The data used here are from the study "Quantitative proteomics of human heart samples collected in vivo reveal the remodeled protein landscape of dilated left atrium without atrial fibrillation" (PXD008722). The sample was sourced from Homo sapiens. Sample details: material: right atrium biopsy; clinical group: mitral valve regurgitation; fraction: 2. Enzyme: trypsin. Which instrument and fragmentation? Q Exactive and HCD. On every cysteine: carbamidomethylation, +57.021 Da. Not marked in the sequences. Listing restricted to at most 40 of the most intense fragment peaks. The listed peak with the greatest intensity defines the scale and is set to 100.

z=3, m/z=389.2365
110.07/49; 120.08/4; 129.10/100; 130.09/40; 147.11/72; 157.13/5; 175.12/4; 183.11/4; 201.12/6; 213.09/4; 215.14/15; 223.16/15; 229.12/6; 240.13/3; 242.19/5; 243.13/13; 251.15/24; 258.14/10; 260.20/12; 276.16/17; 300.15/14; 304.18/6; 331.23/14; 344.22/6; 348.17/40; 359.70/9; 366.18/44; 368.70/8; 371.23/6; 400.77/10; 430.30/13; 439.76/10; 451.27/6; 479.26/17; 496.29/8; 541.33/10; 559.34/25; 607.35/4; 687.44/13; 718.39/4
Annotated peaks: 110.07 (Imm-H) | 129.10 (y(1)-H2O) | 130.09 (y(1)-NH3) | 147.11 (y(1)) | 201.12 (int LD-CO) | 223.16 (a(2)) | 229.12 (int LD) | 240.13 (b(4)^2+) | 242.19 (y(2)-H2O) | 251.15 (b(2)) | 258.14 (int KE) | 260.20 (y(2)) | 300.15 (int EVA) | 331.23 (y(3)) | 344.22 (y(6)^2+) | 348.17 (b(3)-H2O) | 359.70 (b(6)-H2O^2+) | 366.18 (b(3)) | 368.70 (b(6)^2+) | 371.23 (int LKE) | 400.77 (y(7)^2+) | 430.30 (y(4)) | 451.27 (a(4)) | 479.26 (b(4)) | 541.33 (y(5)-H2O) | 559.34 (y(5)) | 607.35 (b(5)) | 687.44 (y(6)) | 718.39 (b(6)-H2O)
Likeliest peptide: HLDLKEVAIK
ID confidence: high
Modified residues: none
Elemental formula: C53H92N14O15
Monoisotopic mass: 1164.6867 Da
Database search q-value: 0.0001
Protein: Atlastin-2 (ATL2, Q8NHH9)
Precursor neutral mass: 1164.688 Da
Order taken from the database: H1-L2